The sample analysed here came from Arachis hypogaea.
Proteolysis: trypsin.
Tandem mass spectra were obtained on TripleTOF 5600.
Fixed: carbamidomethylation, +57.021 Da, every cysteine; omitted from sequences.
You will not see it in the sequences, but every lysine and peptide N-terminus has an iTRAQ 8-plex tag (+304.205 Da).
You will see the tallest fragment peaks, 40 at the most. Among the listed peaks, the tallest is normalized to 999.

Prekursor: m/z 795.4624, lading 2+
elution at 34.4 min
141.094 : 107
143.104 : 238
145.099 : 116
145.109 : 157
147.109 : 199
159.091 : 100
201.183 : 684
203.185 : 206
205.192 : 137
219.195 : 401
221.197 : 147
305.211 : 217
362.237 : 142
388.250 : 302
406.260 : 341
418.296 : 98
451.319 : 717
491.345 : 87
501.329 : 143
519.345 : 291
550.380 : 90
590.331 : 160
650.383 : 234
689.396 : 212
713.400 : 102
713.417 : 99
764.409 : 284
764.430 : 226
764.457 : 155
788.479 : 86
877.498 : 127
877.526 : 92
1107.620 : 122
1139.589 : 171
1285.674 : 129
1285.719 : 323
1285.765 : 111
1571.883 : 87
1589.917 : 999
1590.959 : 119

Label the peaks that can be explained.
[(451.319, "y1"), (713.417, "y3"), (406.260, "b1"), (519.345, "b2"), (650.383, "b3"), (764.430, "b4"), (877.498, "b5"), (501.329, "b2-H2O"), (491.345, "a2"), (1589.917, "precursor"), (305.211, "whole tag")]

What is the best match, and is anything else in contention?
{"TLMNIFDK": "very strong"}

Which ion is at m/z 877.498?
m/z 877.498, ion b5, the first 5 residues (TLMNI), charge 1+.

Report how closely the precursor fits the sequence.
Compared with the calculated m/z (795.4627), the error amounts to -0.4 ppm.

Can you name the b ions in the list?
b1, b2, b3, b4 and b5.

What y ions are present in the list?
y1 and y3.